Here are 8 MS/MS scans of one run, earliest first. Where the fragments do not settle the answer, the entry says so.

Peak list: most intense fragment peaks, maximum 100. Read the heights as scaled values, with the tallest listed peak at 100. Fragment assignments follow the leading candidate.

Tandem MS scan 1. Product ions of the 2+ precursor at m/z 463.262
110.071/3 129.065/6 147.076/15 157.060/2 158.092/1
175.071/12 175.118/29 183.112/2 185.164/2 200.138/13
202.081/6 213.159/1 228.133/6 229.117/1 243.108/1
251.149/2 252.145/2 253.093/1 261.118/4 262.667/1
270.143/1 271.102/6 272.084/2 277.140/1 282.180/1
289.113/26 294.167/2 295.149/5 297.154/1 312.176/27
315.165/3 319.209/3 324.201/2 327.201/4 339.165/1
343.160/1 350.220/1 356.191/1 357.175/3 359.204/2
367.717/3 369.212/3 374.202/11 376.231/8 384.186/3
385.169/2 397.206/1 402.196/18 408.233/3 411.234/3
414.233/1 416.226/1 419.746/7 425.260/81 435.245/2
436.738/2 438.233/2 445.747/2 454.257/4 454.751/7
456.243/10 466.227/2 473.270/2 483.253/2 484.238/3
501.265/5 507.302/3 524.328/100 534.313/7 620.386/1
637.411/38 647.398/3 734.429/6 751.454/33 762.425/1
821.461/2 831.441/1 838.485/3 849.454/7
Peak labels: {"110.071": "imm(H)", "147.076": "a2", "157.060": "b2-H2O", "158.092": "y1-NH3", "175.071": "b2", "175.118": "y1", "185.164": "LV-CO internal", "200.138": "NL-CO internal", "202.081": "SN internal", "213.159": "LV internal", "228.133": "NL internal", "251.149": "IH internal", "261.118": "a3", "262.667": "y4^2", "271.102": "b3-H2O", "272.084": "b3-NH3", "289.113": "b3", "294.167": "y2-H2O", "295.149": "y2-NH3", "297.154": "SNL-H2O internal", "312.176": "y2", "315.165": "SNL internal", "319.209": "y5^2", "327.201": "NLV internal", "350.220": "VIH internal", "367.717": "y6-NH3^2", "374.202": "a4", "376.231": "y6^2", "384.186": "b4-H2O", "385.169": "b4-NH3", "402.196": "b4", "408.233": "y3-NH3", "411.234": "y7-NH3^2", "414.233": "SNLV internal", "419.746": "y7^2", "425.260": "y3", "454.257": "p-H2O^2", "454.751": "p-NH3^2", "473.270": "a5", "483.253": "b5-H2O", "484.238": "b5-NH3", "501.265": "b5", "507.302": "y4-NH3", "524.328": "y4", "620.386": "y5-NH3", "637.411": "y5", "734.429": "y6-NH3", "751.454": "y6", "821.461": "y7-NH3", "838.485": "y7"}
Hits:
- SSNLVIHR - 99%
Calculated monoisotopic mass: 924.5141 Da; Organism: Homo sapiens

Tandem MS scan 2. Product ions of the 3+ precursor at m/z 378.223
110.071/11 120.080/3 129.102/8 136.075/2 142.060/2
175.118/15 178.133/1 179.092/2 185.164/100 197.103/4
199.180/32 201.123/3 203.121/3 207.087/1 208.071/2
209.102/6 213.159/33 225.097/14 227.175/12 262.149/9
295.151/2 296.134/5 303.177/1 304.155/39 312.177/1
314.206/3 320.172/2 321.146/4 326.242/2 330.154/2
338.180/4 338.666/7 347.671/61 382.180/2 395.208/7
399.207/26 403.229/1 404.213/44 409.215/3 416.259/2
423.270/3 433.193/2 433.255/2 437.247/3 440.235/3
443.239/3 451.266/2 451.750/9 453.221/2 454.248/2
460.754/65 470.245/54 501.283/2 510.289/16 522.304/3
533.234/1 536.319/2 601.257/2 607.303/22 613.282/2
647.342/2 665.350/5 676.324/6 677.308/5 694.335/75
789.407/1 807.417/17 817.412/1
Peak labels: {"110.071": "imm(H)", "175.118": "y1", "185.164": "a2", "197.103": "SH-CO internal", "199.180": "LL-CO internal", "201.123": "LS internal", "207.087": "SH-H2O internal", "209.102": "HA internal", "213.159": "b2", "225.097": "SH internal", "227.175": "LL internal", "262.149": "y2", "295.151": "y5-H2O^2", "296.134": "SHA internal", "304.155": "y5^2", "314.206": "LLS internal", "320.172": "LSH-H2O internal", "326.242": "b3", "338.180": "LSH internal", "338.666": "y6-H2O^2", "347.671": "y6^2", "382.180": "y3-NH3", "395.208": "y7-H2O^2", "399.207": "y3", "404.213": "y7^2", "409.215": "LSHA internal", "433.193": "SHAH internal", "451.266": "LLSH internal", "451.750": "y8-H2O^2", "453.221": "y4-NH3", "460.754": "y8^2", "470.245": "y4", "501.283": "y9-H2O^2", "510.289": "y9^2", "607.303": "y5", "676.324": "y6-H2O", "677.308": "y6-NH3", "694.335": "y6", "789.407": "y7-H2O", "807.417": "y7"}
Hits:
- LVLLSHAHSR - 99%
Calculated monoisotopic mass: 1131.6513 Da; Organism: Homo sapiens

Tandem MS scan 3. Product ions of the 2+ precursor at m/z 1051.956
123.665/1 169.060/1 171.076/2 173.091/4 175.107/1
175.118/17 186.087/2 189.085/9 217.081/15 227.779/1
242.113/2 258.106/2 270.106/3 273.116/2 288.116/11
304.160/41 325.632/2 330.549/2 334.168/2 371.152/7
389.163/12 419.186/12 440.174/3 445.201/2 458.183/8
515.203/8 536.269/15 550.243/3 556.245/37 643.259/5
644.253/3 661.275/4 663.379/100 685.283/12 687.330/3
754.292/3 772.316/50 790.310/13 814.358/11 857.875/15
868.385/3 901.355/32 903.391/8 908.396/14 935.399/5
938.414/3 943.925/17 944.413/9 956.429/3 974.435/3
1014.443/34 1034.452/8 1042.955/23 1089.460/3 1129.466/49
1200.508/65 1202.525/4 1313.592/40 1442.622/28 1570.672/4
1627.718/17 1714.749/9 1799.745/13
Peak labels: {"173.091": "AT internal", "175.118": "y1", "186.087": "GQ internal", "189.085": "a2", "217.081": "b2", "258.106": "QE internal", "270.106": "b3-H2O", "273.116": "SGQ internal", "288.116": "b3", "304.160": "y2", "371.152": "b4-H2O", "389.163": "b4", "419.186": "y3", "458.183": "b5-H2O", "515.203": "b6-H2O", "556.245": "y4", "643.259": "b7-H2O", "644.253": "b7-NH3", "661.275": "b7", "685.283": "y5", "772.316": "y6", "790.310": "b8", "814.358": "y14^2", "857.875": "y15^2", "901.355": "y7", "903.391": "b9", "908.396": "y16^2", "935.399": "y17-NH3^2", "943.925": "y17^2", "956.429": "b10-H2O", "974.435": "b10", "1014.443": "y8", "1042.955": "p-H2O^2", "1089.460": "b11", "1129.466": "y9", "1200.508": "y10", "1313.592": "y11", "1442.622": "y12", "1570.672": "y13", "1627.718": "y14", "1714.749": "y15", "1799.745": "b17"}
Hits:
- SEATSGQELADLESEHDER - 99%
Calculated monoisotopic mass: 2101.9036 Da; Organism: Homo sapiens

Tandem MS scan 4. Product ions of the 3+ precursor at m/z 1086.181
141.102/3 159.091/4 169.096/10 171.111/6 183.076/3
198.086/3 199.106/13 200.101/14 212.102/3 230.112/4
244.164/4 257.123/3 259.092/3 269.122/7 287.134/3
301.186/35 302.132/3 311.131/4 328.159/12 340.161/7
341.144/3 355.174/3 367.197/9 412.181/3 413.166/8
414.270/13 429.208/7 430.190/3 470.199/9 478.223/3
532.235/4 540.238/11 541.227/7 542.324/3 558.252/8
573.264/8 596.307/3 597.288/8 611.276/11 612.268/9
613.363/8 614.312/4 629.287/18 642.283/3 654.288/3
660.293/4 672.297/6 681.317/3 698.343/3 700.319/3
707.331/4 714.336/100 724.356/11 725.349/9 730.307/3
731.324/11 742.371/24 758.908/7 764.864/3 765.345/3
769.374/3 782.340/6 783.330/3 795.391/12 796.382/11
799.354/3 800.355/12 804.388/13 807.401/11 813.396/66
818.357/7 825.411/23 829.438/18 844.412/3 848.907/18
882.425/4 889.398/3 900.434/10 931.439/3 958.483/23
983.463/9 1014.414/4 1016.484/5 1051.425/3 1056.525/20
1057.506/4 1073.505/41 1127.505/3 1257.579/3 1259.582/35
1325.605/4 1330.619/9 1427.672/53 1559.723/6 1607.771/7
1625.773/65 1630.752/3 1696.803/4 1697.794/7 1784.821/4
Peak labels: {"141.102": "AP-CO internal", "159.091": "imm(W)", "169.096": "AP internal", "171.111": "IG internal", "183.076": "b2-NH3", "199.106": "PT internal", "200.101": "b2", "212.102": "QT-H2O internal", "230.112": "QT internal", "244.164": "y2", "257.123": "QQ internal", "269.122": "SQA-H2O internal", "287.134": "SQA internal", "301.186": "y3", "302.132": "TEA internal", "311.131": "b3-NH3", "328.159": "b3", "355.174": "PAW internal", "367.197": "APTP internal", "412.181": "b4-NH3", "414.270": "y4", "429.208": "b4", "430.190": "QTEA internal", "470.199": "PAWD internal", "540.238": "b5-H2O", "541.227": "b5-NH3", "542.324": "y5", "558.252": "b5", "611.276": "b6-H2O", "612.268": "b6-NH3", "613.363": "y6", "629.287": "b6", "714.336": "y13^2", "724.356": "b7-H2O", "725.349": "b7-NH3", "742.371": "b7", "764.864": "y14^2", "795.391": "b8-H2O", "796.382": "b8-NH3", "804.388": "y15-H2O^2", "813.396": "b8", "829.438": "y8", "848.907": "y16^2", "882.425": "b9-H2O", "900.434": "b9", "958.483": "y9", "983.463": "b10-H2O", "1073.505": "y10", "1257.579": "y25^2", "1259.582": "y11", "1330.619": "y12", "1427.672": "y13", "1559.723": "b16", "1607.771": "y15-H2O", "1625.773": "y15", "1630.752": "b17", "1696.803": "y16", "1697.794": "y16 13C"}
Hits:
- AQQTEALASTGSQAQSAPTPAWDEDTAQIGPK at M+1 - 90%
Calculated monoisotopic mass: 3254.5327 Da; Organism: Homo sapiens

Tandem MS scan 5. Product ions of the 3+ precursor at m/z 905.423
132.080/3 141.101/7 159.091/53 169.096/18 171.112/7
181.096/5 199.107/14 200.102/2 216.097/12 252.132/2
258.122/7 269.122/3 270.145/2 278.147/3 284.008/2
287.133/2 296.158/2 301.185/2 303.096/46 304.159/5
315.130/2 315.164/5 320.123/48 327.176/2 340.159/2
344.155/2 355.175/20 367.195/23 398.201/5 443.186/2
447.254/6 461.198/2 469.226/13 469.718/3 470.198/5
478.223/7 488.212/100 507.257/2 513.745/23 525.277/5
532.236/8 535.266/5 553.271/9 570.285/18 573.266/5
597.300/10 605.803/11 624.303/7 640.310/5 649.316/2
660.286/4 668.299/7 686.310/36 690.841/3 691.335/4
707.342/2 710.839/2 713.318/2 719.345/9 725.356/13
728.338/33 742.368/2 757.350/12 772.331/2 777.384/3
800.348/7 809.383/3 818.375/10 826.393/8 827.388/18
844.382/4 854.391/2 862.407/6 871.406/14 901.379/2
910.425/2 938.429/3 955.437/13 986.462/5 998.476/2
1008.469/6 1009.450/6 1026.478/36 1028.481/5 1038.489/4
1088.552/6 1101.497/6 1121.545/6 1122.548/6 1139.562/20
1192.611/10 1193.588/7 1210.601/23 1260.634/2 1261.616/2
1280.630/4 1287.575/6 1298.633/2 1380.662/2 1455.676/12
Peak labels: {"141.101": "AP-CO internal", "159.091": "imm(W)", "169.096": "AP internal", "171.112": "a2", "181.096": "b2-H2O", "199.107": "b2", "200.102": "QA internal", "216.097": "SQ internal", "252.132": "APT-H2O internal", "258.122": "AW internal", "269.122": "SQA-H2O internal", "270.145": "APT internal", "278.147": "PTP-H2O internal", "287.133": "SQA internal", "296.158": "PTP internal", "320.123": "y2", "344.155": "GSQA internal", "355.175": "PAW internal", "367.195": "APTP internal", "398.201": "b4", "470.198": "y4-H2O", "488.212": "y4", "553.271": "PTPAW internal", "597.300": "b6", "624.303": "PQAAQQ internal", "668.299": "y6-H2O", "686.310": "y6", "707.342": "b7-H2O", "725.356": "b7", "757.350": "y7", "809.383": "b8-NH3", "826.393": "b8", "844.382": "y8", "871.406": "y26^3", "938.429": "b9-NH3", "955.437": "b9", "1008.469": "b10-H2O", "1009.450": "b10-NH3", "1026.478": "b10", "1121.545": "b11-H2O", "1122.548": "b11-NH3", "1139.562": "b11", "1193.588": "b12-NH3", "1210.601": "b12", "1380.662": "b14-H2O"}
Hits:
- TPQAAQQTEALASTGSQAQSAPTPAWD at M+1 - 60%
- TPQAAQQTEALASTGSQAQ[Deamidated]SAPTPAWD - 20%
- something else - 20%
Organism: Homo sapiens

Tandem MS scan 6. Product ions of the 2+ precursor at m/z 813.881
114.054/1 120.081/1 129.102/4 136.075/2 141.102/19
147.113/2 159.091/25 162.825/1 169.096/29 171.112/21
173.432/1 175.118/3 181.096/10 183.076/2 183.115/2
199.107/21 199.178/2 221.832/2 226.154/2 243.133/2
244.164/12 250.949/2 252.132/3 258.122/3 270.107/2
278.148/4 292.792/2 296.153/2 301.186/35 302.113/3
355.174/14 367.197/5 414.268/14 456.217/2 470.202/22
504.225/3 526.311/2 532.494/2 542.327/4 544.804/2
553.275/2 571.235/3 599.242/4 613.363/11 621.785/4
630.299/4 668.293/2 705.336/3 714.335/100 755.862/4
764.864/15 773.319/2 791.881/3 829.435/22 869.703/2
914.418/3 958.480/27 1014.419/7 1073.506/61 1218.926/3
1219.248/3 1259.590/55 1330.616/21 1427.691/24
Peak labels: {"129.102": "y1-H2O", "141.102": "PA-CO internal", "147.113": "y1", "159.091": "imm(W)", "169.096": "PA internal", "171.112": "a2", "181.096": "b2-H2O", "199.107": "b2", "226.154": "y2-H2O", "244.164": "y2", "258.122": "AW internal", "278.148": "b3-H2O", "301.186": "y3", "302.113": "WD internal", "355.174": "PAW internal", "367.197": "b4", "414.268": "y4", "470.202": "PAWD internal", "542.327": "y5", "553.275": "b5", "599.242": "PAWDE internal", "613.363": "y6", "621.785": "y11-NH3^2", "630.299": "y11^2", "668.293": "b6", "705.336": "y13-H2O^2", "714.335": "y13^2", "755.862": "y14-H2O^2", "764.864": "y14^2", "829.435": "y8", "958.480": "y9", "1073.506": "y10", "1259.590": "y11", "1330.616": "y12", "1427.691": "y13"}
Hits:
- PTPAWDEDTAQIGPK at M+1 - 90%
Calculated monoisotopic mass: 1624.7733 Da; Organism: Homo sapiens

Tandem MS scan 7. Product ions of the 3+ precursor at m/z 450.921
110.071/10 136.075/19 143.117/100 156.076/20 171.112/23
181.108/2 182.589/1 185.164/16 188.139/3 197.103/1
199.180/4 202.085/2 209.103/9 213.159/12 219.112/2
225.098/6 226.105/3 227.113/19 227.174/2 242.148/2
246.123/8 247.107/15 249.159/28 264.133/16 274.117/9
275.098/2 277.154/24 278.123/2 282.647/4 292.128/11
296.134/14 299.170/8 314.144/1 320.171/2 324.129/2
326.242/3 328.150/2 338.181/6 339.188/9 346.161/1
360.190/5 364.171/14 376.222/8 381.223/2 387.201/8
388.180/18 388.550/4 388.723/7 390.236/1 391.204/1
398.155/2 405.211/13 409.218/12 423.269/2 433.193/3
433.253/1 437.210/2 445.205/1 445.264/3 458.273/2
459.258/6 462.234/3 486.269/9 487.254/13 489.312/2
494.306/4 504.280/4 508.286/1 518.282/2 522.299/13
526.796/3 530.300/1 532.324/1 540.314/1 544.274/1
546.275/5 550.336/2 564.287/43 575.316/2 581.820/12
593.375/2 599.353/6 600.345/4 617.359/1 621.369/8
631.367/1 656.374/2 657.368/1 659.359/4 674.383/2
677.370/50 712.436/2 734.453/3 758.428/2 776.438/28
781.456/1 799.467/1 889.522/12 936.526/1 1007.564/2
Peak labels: {"110.071": "imm(H)", "136.075": "imm(Y)", "143.117": "a2", "156.076": "y1", "171.112": "b2", "182.589": "y3^2", "185.164": "LV-CO internal", "197.103": "SH-CO internal", "199.180": "LL-CO internal", "209.103": "y2-H2O", "213.159": "LV internal", "225.098": "SH internal", "226.105": "y4^2", "227.113": "y2", "227.174": "LL internal", "242.148": "LQ internal", "249.159": "YL-CO internal", "264.133": "QY-CO internal", "277.154": "YL internal", "278.123": "SHA-H2O internal", "282.647": "y5^2", "292.128": "QY internal", "296.134": "SHA internal", "299.170": "b3", "320.171": "LSH-H2O internal", "326.242": "LVL internal", "338.181": "LSH internal", "339.188": "y6^2", "346.161": "y3-H2O", "364.171": "y3", "376.222": "YLV internal", "388.723": "y7^2", "405.211": "LQY internal", "409.218": "LSHA internal", "433.193": "y4-H2O", "445.205": "b4-NH3", "445.264": "y8^2", "462.234": "b4", "504.280": "QYLV internal", "526.796": "y9^2", "546.275": "y5-H2O", "564.287": "y5", "575.316": "b5", "581.820": "y10-H2O^2", "656.374": "b6-H2O", "659.359": "y6-H2O", "674.383": "b6", "677.370": "y6", "758.428": "y7-H2O", "776.438": "y7", "889.522": "y8"}
Hits:
- GLQYLVLLSHAH - 99%
Calculated monoisotopic mass: 1349.7456 Da; Organism: Homo sapiens

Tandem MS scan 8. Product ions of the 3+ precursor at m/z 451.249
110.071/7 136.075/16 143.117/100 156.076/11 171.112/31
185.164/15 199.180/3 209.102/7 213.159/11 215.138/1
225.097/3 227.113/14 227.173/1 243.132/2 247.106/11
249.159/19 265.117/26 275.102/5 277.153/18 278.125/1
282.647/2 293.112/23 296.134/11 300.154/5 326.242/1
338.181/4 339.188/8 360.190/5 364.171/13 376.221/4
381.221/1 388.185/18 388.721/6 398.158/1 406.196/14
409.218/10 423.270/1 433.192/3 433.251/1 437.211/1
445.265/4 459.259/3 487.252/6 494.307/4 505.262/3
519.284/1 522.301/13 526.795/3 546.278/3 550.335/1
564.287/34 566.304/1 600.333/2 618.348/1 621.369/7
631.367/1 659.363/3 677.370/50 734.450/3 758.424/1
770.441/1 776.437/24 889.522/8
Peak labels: {"110.071": "imm(H)", "136.075": "imm(Y)", "143.117": "a2", "156.076": "y1", "171.112": "b2", "185.164": "LV-CO internal", "199.180": "LL-CO internal", "209.102": "y2-H2O", "213.159": "LV internal", "215.138": "LQ[Deamidated]-CO internal", "225.097": "SH internal", "227.113": "y2", "227.173": "LL internal", "243.132": "LQ[Deamidated] internal", "249.159": "YL-CO internal", "265.117": "Q[Deamidated]Y-CO internal", "277.153": "YL internal", "278.125": "SHA-H2O internal", "282.647": "y5^2", "293.112": "Q[Deamidated]Y internal", "296.134": "SHA internal", "300.154": "b3", "326.242": "LVL internal", "338.181": "LSH internal", "339.188": "y6^2", "364.171": "y3", "376.221": "YLV internal", "388.721": "y7^2", "406.196": "LQ[Deamidated]Y internal", "409.218": "LSHA internal", "433.192": "y4-H2O", "445.265": "y8^2", "505.262": "Q[Deamidated]YLV internal", "526.795": "y9^2", "546.278": "y5-H2O", "564.287": "y5", "659.363": "y6-H2O", "677.370": "y6", "758.424": "y7-H2O", "770.441": "b7-H2O", "776.437": "y7", "889.522": "y8"}
Hits:
- GLQ[Deamidated]YLVLLSHAH - 99%
Calculated monoisotopic mass: 1350.7296 Da; Organism: Homo sapiens

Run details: The sample analysed here came from Homo sapiens. Fragmented using HCD.